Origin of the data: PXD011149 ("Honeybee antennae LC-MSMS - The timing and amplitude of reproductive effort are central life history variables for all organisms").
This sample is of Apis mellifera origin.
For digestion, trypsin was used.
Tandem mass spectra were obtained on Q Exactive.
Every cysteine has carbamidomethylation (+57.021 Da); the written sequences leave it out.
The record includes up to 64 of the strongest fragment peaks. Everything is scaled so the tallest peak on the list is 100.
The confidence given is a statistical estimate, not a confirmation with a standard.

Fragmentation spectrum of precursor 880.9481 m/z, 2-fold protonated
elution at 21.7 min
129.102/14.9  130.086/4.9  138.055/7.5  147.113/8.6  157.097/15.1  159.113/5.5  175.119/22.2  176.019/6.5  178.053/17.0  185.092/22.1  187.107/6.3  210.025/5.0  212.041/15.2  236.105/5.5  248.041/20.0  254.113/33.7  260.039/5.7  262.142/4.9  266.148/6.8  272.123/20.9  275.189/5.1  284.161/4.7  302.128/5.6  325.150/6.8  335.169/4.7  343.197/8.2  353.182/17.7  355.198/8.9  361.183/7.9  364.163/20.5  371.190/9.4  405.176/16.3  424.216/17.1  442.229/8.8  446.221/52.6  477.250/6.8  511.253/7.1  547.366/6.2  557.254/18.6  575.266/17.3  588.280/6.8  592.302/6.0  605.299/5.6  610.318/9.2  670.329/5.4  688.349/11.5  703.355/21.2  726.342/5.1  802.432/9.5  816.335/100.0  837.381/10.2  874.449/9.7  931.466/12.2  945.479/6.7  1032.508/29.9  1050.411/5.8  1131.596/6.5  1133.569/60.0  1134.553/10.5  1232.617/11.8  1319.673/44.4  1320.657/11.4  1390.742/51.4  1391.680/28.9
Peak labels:
129.102	y1-H2O
130.086	y1-NH3
147.113	y1
157.097	a2
159.113	int SV-CO
185.092	b2
187.107	int SV
254.113	b3-H2O
262.142	y2
266.148	int PSV-H2O
272.123	b3
284.161	int PSV
343.197	a4
353.182	b4-H2O
355.198	int KEP
371.190	b4
424.216	b5-H2O
442.229	b5
446.221	y4
511.253	b6-H2O
557.254	y5-H2O
575.266	y5
610.318	b7-H2O
703.355	y6
802.432	y7
931.466	y8
1032.508	y9
1133.569	y10
1232.617	y11
1319.673	y12
Ranked matches:
1. SPSVASVTTEVKEPSDK (0.99)
Mods: none; Share of listed intensity explained: 52%; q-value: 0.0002; Species: Apis mellifera